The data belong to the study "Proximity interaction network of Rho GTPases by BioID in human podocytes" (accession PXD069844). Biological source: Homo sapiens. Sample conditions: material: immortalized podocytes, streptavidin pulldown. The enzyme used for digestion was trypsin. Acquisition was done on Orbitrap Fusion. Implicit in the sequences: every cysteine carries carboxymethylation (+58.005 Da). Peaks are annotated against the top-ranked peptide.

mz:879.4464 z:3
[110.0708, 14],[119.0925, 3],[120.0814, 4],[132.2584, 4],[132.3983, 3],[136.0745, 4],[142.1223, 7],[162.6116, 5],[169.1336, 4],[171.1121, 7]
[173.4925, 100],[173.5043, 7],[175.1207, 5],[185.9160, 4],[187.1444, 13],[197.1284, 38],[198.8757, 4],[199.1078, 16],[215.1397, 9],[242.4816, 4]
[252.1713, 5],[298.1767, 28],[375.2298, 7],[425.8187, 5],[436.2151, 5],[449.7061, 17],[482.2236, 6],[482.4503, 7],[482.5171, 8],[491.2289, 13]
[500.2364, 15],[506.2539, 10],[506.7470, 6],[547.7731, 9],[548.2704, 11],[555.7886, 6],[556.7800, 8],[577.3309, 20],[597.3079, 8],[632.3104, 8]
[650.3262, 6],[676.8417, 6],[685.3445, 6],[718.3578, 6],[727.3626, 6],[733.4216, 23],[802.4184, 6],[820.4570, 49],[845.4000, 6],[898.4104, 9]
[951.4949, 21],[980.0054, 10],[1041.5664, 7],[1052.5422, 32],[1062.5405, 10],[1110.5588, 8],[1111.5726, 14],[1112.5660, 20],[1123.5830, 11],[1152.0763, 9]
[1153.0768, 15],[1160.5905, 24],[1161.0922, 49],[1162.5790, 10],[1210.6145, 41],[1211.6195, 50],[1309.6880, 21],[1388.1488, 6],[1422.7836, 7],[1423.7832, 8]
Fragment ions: y1 +R = 175.1207; y3 +SL = 375.2298; y5 +TT = 577.3309; y7 +GV = 733.4216; y8 +S = 820.4570; y9 +M = 951.4949; y10 +T = 1052.5422; y11 +A = 1123.5830; y12 +S = 1210.6145; y13 +V = 1309.6880; y14 +L = 1422.7836; y21(2+) = 1112.5660; y22(2+) +P = 1161.0922; y23(2+) +T = 1211.6195; b2 +LT = 215.1397; y22-H2O(2+) = 1152.0763; b2-H2O = 197.1284; b3-H2O = 298.1767; a2 = 187.1444; internal TP-CO = 171.1121; internal TP = 199.1078; imm H = 110.0708; imm Y = 136.0745; y14 13C = 1423.7832
Best hit: LTTPTYGDLN[Deamidated]HLVSATMSGVTTSLR 0.50
Precursor neutral mass: 2635.317 Da